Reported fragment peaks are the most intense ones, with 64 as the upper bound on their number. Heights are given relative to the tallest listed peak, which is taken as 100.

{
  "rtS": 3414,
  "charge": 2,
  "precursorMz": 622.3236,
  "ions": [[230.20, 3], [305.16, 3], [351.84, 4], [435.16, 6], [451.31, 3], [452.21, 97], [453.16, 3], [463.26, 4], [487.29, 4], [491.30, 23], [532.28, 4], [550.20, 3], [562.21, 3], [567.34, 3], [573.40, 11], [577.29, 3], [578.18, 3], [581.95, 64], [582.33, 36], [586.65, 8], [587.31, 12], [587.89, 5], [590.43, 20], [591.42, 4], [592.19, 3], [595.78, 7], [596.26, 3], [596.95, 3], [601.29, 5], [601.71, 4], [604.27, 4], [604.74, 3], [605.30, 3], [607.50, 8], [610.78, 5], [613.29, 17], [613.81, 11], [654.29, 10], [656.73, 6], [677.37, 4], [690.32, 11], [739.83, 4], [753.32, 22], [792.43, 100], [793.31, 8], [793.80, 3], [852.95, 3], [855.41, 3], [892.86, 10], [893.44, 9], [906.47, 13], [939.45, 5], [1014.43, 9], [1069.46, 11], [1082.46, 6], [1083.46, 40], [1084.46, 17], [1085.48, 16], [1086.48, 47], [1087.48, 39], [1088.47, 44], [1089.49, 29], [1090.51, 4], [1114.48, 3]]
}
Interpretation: (tmtpro)-WVSDNYR
Conf.: 0.99
PTMs: a TMTpro tag on the N-terminus; Precursor error: +0.7 ppm; Intensity explained: 40%; Protein's organism: Streptomyces formicae; Measured neutral mass: 1242.633 Da; Residues the ladder does not order: none
Ions assigned: 452.21 = y3; 567.34 = y4; 654.29 = y5; 753.32 = y6; 491.30 = b1; 590.43 = b2; 677.37 = b3; 792.43 = b4; 906.47 = b5; 1069.46 = b6; 435.16 = y3-NH3; 550.20 = y4-NH3; 463.26 = a1; 613.29 = precursor-H2O(2+); 453.16 = y3 M+1; 591.42 = b2 M+1; 793.31 = b4 M+1

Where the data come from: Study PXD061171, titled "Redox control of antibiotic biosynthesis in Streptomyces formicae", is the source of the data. The sample analysed here came from Streptomyces formicae. Sample details: material: whole-cell biomass; medium: SFM agar; time: 5 days growth. The proteins had been digested by trypsin. These are CID spectra acquired on Orbitrap Eclipse. Expect fragment mass errors of up to 0.5 m/z.